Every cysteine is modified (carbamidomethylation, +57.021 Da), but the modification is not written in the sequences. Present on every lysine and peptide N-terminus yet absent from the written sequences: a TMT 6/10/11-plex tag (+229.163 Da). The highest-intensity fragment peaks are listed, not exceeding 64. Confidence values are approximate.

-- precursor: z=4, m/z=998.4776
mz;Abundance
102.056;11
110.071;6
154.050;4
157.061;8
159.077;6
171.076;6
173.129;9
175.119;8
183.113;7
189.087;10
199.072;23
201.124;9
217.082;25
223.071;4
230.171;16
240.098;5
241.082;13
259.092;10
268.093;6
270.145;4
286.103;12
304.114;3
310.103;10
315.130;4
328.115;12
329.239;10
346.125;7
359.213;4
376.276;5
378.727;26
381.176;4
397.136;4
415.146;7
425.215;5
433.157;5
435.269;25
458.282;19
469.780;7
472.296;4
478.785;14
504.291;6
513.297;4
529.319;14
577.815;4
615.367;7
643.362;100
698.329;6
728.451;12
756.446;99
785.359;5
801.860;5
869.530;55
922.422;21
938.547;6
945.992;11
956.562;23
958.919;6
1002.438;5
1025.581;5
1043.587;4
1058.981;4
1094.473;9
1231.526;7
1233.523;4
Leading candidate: VEANLLSSEESLSASELSGEQLQEHGDHSCLSYR
Confidence: probable
Could also be: none
Mods: only the fixed ones | Calculated mass: 3989.8752 Da | Error: +1.5 ppm | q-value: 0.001 | Organism: Mus musculus
Ions assigned: {"643.362": "b4", "756.446": "b5", "869.530": "b6", "217.082": "SE internal", "199.072": "SE-H2O internal", "956.562": "b7", "922.422": "y7", "458.282": "b2", "230.171": "whole tag", "529.319": "b3", "241.082": "EE-H2O internal", "728.451": "a5", "286.103": "SSE-H2O internal", "328.115": "SEE-H2O internal", "102.056": "imm(E)", "189.087": "SE-CO internal", "259.092": "EE internal", "329.239": "b1", "201.124": "LS internal", "1094.473": "y9", "173.129": "LS-CO internal", "175.119": "y1", "346.125": "SEE internal", "1231.526": "y10", "615.367": "a4", "183.113": "LS-H2O internal", "159.077": "SA internal", "110.071": "imm(H)", "698.329": "y5", "938.547": "b7-H2O", "433.157": "SSEE internal", "785.359": "y6", "1025.581": "b8-H2O", "425.215": "y3", "315.130": "EAN internal", "1043.587": "b8", "304.114": "SSE internal"}

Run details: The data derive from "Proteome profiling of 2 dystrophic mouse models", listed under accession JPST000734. Sample: Mus musculus. Conditions of this sample: strain: C57BL/6 background; material: tibialis anterior muscle; health: mixed: healthy and Duchenne muscular dystrophy models; time: 80 weeks of age; multiplexed genotypes: wild type, mdx, mdx52 (3 mice each); fraction: IEF fraction 33. Protease: trypsin. MS instrument: Q Exactive | fragmentation: HCD.